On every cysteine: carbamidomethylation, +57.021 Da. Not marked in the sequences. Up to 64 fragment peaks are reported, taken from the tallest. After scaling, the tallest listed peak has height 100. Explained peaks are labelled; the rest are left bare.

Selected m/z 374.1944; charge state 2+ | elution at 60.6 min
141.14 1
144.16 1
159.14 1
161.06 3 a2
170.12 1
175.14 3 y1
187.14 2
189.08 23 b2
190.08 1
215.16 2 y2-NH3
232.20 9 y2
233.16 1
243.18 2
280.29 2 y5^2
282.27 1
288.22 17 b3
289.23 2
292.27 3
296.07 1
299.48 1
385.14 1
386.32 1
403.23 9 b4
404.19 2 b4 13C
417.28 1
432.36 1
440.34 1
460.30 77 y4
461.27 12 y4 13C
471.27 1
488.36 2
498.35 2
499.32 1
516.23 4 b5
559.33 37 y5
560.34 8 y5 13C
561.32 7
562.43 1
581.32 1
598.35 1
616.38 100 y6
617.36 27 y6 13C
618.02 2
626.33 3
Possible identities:
#1 MGVDLGR - 0.99
Elemental formula: C30H54N10O10S
Calculated mass: 746.3745 Da
Intensity explained: 88%
Bonds covered: 6 of 6
Order not fixed by the main ion series: none

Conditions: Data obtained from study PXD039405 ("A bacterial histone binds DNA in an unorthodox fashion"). Recorded for this sample: organism: Bdellovibrio bacteriovorus; material: cells; extract: sucrose gradient top fraction (soluble cytosolic proteins); method: LTQ Orbitrap Velos, CID, 120 min stepped gradient. The digest was prepared with trypsin. Note that fragmentation was by CID. Fragment m/z values are accurate only to about 0.5.